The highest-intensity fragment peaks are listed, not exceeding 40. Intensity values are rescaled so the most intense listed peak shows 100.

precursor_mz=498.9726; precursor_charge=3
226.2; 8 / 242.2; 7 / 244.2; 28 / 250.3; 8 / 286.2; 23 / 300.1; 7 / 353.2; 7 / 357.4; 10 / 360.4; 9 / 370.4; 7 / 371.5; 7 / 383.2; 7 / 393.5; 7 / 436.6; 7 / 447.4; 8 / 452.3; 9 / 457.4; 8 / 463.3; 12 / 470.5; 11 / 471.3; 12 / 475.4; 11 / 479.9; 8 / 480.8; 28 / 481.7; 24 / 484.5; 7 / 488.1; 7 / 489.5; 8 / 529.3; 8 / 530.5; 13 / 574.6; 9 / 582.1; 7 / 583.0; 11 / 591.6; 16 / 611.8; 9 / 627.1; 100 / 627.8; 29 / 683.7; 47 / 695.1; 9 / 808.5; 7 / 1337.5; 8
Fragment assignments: 360.4 y3 +GRK, 475.4 y4 +D, 574.6 y5 +V, 627.1 y11 2+, 683.7 y12 2+ +L, 242.2 b2 +KL, 808.5 b7, 286.2 y2-NH3, 452.3 b8-H2O 2+
Interpretation: KLPENLLLVDGRK
How sure: almost certain, 99%
Runners-up: none in contention
Modified residues: none | Formula: C67H119N19O19 | Monoisotopic mass: 1493.8930 Da | Error: +2.0 ppm | Share of listed intensity explained: 39%

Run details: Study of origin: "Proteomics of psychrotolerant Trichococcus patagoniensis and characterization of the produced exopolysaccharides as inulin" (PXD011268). organism=Trichococcus patagoniensis. Sample conditions: strain: DSM 18806T; material: cells; treatment: growth at 0 °C; extract: French press lysate, in-gel tryptic digest; fraction: gel slice d. The sample was digested using trypsin. MS/MS on LTQ Orbitrap, fragmentation by CID. The fragment scans are low resolution (about ±0.5 m/z).